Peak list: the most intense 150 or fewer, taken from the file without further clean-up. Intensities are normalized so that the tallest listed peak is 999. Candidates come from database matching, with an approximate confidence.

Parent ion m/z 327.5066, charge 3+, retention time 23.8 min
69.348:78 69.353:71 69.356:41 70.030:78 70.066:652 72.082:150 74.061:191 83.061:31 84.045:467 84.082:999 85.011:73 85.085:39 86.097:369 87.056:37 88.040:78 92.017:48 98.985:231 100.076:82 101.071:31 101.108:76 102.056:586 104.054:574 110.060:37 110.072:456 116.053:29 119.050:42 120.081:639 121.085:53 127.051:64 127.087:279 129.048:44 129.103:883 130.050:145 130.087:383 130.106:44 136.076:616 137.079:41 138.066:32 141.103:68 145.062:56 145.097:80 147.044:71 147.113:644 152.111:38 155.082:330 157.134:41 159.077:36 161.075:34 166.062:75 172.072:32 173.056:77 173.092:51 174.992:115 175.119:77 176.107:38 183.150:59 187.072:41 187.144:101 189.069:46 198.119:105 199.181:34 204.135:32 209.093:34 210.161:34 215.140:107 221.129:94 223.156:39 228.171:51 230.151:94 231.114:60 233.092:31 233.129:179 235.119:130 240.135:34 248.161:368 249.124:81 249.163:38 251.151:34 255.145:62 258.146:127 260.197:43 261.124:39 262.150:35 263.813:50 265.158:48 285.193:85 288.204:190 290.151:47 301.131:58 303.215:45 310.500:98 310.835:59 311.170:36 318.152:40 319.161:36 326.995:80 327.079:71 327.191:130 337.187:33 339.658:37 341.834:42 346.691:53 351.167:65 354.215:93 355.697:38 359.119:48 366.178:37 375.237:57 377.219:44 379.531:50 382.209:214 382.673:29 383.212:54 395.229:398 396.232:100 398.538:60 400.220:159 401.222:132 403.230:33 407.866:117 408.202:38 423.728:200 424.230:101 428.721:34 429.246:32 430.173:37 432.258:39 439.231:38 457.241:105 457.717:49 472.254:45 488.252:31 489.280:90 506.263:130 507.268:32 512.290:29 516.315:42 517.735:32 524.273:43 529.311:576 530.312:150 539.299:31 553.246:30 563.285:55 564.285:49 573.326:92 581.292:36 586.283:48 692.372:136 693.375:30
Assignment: KVGN[+0.9840]GEFTK [99%]
Modified residues: deamidation on N4
Molecular formula: C43H69N11O15
Mass error: +0.5 ppm
Matched intensity: 41%
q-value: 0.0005
Protein: Lathosterol oxidase (Sc5d, O88822)
Taxon: Mus musculus
Observed mass: 979.498 Da
Order taken from the database: K1-V2
Fragment matches: 72.082 = imm V; 74.061 = y(1)++; 84.045 = imm E-H2O; 84.082 = imm K-NH3; 85.085 = imm K-NH3 isotope; 101.108 = a(1); 102.056 = imm E; 120.081 = imm F; 121.085 = imm F isotope; 129.103 = y(1)-H2O; 130.087 = y(1)-NH3; 130.106 = y(1)-H2O isotope; 147.113 = y(1); 198.119 = y(3)++; 210.161 = b(2)-H2O; 228.171 = b(2); 230.151 = y(2)-H2O; 248.161 = y(2); 249.163 = y(2) isotope; 285.193 = b(3); 339.658 = y(6)-H2O++; 359.119 = internal-GN[+0.9840]GE; 377.219 = y(3)-H2O; 382.209 = b(4)-H2O; 383.212 = b(4)-H2O isotope; 395.229 = y(3); 396.232 = y(3) isotope; 400.220 = b(4); 429.246 = a(5); 439.231 = b(5)-H2O; 457.241 = b(5); 506.263 = y(4)-H2O; 507.268 = y(4)-H2O isotope; 524.273 = y(4); 563.285 = y(5)-H2O; 581.292 = y(5); 586.283 = b(6)

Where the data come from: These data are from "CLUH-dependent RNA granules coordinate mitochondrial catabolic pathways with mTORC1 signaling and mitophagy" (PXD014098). Sample from Mus musculus. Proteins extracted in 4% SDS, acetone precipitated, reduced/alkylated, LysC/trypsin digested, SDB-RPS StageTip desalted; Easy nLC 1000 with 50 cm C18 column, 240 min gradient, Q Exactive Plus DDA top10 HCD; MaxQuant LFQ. Conditions of this sample: material: primary hepatocytes; genotype: liver-specific Cluh knockout. Digested with trypsin. Fragmentation mode: HCD.